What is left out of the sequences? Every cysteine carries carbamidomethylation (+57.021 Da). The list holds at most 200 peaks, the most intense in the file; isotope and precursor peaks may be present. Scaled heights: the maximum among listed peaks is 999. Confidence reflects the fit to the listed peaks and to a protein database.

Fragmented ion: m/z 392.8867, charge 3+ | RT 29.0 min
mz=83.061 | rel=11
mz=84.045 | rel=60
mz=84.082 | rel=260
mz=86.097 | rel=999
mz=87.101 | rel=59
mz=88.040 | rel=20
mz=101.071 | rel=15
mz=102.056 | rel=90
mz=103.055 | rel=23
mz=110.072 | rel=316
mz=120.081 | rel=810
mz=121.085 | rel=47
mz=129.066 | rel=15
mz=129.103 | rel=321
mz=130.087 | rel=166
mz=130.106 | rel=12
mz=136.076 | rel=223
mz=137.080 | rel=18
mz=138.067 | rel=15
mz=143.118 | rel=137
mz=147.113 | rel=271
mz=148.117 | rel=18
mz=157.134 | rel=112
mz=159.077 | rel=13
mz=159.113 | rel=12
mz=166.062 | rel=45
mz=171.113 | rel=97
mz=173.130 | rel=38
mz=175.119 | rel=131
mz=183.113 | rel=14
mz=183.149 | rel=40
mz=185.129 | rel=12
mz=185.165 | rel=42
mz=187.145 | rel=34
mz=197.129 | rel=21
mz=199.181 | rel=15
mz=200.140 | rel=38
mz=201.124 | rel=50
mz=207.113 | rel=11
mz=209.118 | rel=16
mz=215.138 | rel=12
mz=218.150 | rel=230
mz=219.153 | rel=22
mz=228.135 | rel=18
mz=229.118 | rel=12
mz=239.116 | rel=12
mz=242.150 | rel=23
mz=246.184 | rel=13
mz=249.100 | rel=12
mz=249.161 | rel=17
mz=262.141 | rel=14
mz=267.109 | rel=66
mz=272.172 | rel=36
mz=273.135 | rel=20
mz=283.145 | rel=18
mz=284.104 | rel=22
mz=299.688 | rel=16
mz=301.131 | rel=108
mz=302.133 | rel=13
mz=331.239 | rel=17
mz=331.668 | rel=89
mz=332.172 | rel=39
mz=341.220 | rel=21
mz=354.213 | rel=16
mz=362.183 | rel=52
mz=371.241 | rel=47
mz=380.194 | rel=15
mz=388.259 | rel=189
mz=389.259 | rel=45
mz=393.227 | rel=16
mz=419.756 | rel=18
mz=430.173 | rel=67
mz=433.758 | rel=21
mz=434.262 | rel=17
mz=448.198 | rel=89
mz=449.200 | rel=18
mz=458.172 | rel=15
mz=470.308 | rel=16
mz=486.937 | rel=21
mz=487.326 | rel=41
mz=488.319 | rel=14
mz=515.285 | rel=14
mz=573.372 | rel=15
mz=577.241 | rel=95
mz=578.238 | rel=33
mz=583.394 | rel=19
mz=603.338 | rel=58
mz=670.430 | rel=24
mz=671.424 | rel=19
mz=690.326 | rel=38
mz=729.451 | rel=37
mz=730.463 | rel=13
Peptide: FYHELVGLAK
Match confidence: 99%
Calculated mass: 1175.6339 Da; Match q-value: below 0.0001; Taxon: Mus musculus; Order not shown by the fragments: none
Peak identities: 86.097 [imm(L/I)] | 120.081 [imm(F)] | 129.103 [y(1)-H2O] | 110.072 [imm(H)] | 147.113 [y(1)] | 84.082 [imm(K-NH3)] | 218.150 [y(2)] | 136.076 [imm(Y)] | 388.259 [y(4)] | 130.087 [y(1)-NH3] | 143.118 [int GL-CO] | 157.134 [int LA-CO] | 301.131 [int YH] | 171.113 [int GL] | 577.241 [b(4)] | 102.056 [imm(E)] | 448.198 [b(3)] | 430.173 [int YHE] | 267.109 [int HE] | 84.045 [imm(E-H2O)] | 87.101 [imm(L/I) isotope] | 362.183 [int HEL-H2O] | 201.124 [y(2)-NH3] | 121.085 [imm(F) isotope] | 389.259 [y(4) isotope] | 487.326 [y(5)] | 200.140 [y(2)-H2O] | 690.326 [b(5)] | 729.451 [y(7)] | 242.150 [int GLA] | 219.153 [y(2) isotope] | 433.758 [y(8)++] | 341.220 [int VGLA] | 273.135 [int YH-CO] | 283.145 [a(2)] | 449.200 [b(3) isotope] | 137.080 [imm(Y) isotope] | 148.117 [y(1) isotope] | 434.262 [y(8)++ isotope] | 331.239 [y(3)] | 380.194 [int HEL] | 515.285 [y(9)++] | 302.133 [int YH isotope] | 130.106 [y(1)-H2O isotope] | 239.116 [int HE-CO] | 185.129 [int LA] | 249.100 [int HE-H2O]

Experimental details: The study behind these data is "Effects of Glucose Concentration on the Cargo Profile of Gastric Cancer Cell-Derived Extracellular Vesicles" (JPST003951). organism=Mus musculus. Experimental condition: strain: GAN-KP gastric cancer cells; material: extracellular vesicles from conditioned medium. Digestion of the proteins employed trypsin. The peptides were measured on Q Exactive.